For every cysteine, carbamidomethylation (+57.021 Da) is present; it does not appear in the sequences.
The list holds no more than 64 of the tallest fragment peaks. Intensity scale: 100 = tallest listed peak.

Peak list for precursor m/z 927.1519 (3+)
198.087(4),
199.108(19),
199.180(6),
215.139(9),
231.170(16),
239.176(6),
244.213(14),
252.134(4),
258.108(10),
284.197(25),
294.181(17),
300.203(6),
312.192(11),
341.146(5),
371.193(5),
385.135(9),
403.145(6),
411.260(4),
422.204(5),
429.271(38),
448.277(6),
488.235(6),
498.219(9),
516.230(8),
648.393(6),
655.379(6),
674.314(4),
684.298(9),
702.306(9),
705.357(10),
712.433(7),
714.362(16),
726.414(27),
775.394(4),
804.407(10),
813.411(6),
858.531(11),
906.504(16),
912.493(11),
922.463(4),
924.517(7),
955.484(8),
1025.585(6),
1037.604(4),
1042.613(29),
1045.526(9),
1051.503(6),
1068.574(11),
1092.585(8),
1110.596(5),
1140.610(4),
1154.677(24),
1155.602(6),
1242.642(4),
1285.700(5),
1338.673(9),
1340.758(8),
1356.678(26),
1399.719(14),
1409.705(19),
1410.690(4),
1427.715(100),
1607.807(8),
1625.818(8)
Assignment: VALLN(deam)SDYKDVFQNEPSPITVSTIK
Assignment confidence: leaning
Other contenders: VALLNSDYKDVFQNEPSPITVSTIK isolated at M+1 [doubtful]
Observed mass: 2778.434 Da
Fragment ions for the leading candidate: 284.20 is b3, 448.28 is y4, 648.39 is y6, 714.36 is b7, 858.53 is y8, 1025.59 is y10-NH3, 1042.61 is y10, 1285.70 is y12

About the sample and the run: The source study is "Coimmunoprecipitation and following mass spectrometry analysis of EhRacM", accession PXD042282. The origin of the sample is Entamoeba histolytica HM-1:IMSS. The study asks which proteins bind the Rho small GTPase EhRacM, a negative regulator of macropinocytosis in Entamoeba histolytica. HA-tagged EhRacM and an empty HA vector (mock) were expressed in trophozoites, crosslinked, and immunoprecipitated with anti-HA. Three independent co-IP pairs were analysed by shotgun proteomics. Recorded for this sample: strain: HM-1:IMSS; material: trophozoites; genotype: empty vector (pEhEx-HA mock); treatment: DSP crosslinking; medium: BIS medium; extract: anti-HA co-immunoprecipitation eluate. The digestion used trypsin. The mass spectrometer used for acquisition was Orbitrap Fusion Lumos.